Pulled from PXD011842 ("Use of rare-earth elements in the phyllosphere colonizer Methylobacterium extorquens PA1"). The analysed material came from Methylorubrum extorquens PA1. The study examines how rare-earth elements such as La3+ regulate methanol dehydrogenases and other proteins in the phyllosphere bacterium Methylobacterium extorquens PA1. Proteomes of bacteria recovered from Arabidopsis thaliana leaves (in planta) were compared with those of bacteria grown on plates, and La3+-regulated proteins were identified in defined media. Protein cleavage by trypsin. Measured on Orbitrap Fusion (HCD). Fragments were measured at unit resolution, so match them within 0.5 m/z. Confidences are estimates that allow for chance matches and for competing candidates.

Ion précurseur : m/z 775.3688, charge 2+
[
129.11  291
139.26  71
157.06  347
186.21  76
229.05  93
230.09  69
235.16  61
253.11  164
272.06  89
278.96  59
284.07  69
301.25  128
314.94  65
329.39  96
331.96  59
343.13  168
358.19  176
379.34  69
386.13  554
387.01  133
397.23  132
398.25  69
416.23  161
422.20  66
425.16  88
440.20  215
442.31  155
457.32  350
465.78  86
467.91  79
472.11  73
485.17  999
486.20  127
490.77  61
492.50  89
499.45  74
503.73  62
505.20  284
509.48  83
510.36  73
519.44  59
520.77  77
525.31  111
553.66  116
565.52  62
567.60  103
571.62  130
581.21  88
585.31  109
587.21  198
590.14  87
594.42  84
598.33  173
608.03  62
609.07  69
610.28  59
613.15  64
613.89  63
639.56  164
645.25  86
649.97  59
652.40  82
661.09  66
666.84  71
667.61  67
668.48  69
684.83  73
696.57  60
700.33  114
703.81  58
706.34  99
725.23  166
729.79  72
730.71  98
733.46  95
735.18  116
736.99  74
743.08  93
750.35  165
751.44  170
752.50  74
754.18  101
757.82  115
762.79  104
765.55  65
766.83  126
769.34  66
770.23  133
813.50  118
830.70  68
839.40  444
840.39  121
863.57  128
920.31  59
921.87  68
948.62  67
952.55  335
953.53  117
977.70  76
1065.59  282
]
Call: [Carbamyl]-LDNVLLGNYHDYA (90%)
Chemical formula: C69H100N18O23; Theoretical neutral mass: 1548.7209 Da; Precursor mass error: +1.4 ppm; Bond coverage: 8 of 12; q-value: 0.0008
Fragment assignments:
| m/z | ion |
|---|---|
| 129.11 | a1 |
| 157.06 | b1 |
| 235.16 | y2-H2O |
| 253.11 | y2 |
| 272.06 | b2 |
| 358.19 | a3 |
| 386.13 | b3 |
| 387.01 | b3 isotope |
| 457.32 | a4 |
| 485.17 | b4 |
| 486.20 | b4 isotope |
| 505.20 | y4 |
| 581.21 | b5-NH3 |
| 598.33 | b5 |
| 750.35 | b7-H2O |
| 751.44 | b7-NH3 |
| 752.50 | b7-NH3 isotope |
| 839.40 | y7 |
| 840.39 | y7 isotope |
| 952.55 | y8 |
| 953.53 | y8 isotope |
| 1065.59 | y9 |